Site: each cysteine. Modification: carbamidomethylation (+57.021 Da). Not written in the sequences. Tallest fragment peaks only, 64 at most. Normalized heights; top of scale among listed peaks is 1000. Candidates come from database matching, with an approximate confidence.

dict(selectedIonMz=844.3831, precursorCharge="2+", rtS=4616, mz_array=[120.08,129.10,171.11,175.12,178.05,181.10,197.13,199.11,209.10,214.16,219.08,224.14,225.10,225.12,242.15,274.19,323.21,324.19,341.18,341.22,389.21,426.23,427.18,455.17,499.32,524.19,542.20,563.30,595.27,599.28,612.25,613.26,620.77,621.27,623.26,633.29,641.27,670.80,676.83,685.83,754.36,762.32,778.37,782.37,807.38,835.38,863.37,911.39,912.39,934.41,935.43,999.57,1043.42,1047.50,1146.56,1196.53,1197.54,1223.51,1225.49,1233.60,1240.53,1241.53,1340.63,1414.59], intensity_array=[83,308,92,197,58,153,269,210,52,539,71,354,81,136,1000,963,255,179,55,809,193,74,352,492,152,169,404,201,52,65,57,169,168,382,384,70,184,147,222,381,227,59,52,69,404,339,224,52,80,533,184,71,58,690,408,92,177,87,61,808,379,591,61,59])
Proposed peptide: DMAHSVLATEEDDVR [confident]
Modifications: none; Elemental formula: C68H110N20O28S; Theoretical neutral mass: 1686.7519 Da; Bond coverage: 11 of 14; From protein: Sepiapterin reductase (NEMVEDRAFT_v1g161481, A7RQ68); Protein positions: 178-192; Species: Nematostella vectensis; Neutral mass: 1686.752 Da; Residues whose order the peaks leave open: D1-A3, E11-D12
Explained peaks: 175.12: y1, 274.19: y2, 389.21: y3, 633.29: y5, 762.32: y6, 863.37: y7, 934.41: y8, 1047.50: y9, 1146.56: y10, 1233.60: y11, 685.83: y12²⁺, 455.17: b4, 542.20: b5, 641.27: b6, 754.36: b7, 1414.59: b13, 676.83: y12-H2O²⁺, 524.19: b5-H2O, 623.26: b6-H2O, 807.38: b8-H2O, 219.08: a2, 427.18: a4, 835.38: p-H2O²⁺, 209.10: int. AH, 225.10: int. HS

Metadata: The sample was obtained from Nematostella vectensis. Proteins were digested with trypsin. Note that the data were acquired on Q Exactive with HCD fragmentation.